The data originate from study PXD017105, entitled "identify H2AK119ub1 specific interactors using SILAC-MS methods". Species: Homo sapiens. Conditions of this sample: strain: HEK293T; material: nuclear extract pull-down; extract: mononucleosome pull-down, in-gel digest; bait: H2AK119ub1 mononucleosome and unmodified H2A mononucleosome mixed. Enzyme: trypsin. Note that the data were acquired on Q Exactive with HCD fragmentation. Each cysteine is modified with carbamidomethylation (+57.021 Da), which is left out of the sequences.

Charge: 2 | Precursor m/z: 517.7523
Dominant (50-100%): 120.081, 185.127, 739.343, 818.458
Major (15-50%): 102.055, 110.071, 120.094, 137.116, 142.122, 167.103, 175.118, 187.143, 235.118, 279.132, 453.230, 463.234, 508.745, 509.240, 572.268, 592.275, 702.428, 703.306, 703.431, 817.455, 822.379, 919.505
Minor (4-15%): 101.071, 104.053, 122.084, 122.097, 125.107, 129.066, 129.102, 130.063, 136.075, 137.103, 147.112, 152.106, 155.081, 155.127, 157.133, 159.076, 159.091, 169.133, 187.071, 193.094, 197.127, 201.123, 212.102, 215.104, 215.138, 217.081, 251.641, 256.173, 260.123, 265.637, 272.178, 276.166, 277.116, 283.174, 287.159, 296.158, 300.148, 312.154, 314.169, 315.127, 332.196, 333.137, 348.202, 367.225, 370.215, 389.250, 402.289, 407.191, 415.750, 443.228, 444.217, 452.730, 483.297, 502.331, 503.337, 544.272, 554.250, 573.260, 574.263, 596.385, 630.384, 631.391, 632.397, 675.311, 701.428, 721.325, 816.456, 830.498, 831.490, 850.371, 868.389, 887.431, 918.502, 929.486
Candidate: ER(+10.01)FEMFR(+10.01)
Reliability: 0.99
Could also be: none
Modified residues: a heavy SILAC label on R2 and a heavy SILAC label on R7 | Theoretical neutral mass: 1033.4918 Da | Mass error: -1.7 ppm | Matched intensity: 38% | Bonds covered: 6 of 6 | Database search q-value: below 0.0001 | Protein match: Cellular tumor antigen p53 (TP53, P04637) | Position in protein: 336-342 | Protein's organism: Homo sapiens | Neutral mass: 1033.490 Da | Residues whose order the peaks leave open: none
What each peak is: y1 185.127 | y2 332.196 | y3 463.234 | y4 592.275 | y5 739.343 | y6^2 453.230 | b2 296.158 | b3 443.228 | b4 572.268 | b5 703.306 | b6 850.371 | y4-H2O 574.263 | b2-NH3 279.132 | a1 102.055 | a4 544.272 | a5 675.311 | a6 822.379 | precursor-H2O^2 508.745 | precursor-NH3^2 509.240 | imm(M) 104.053 | imm(F) 120.081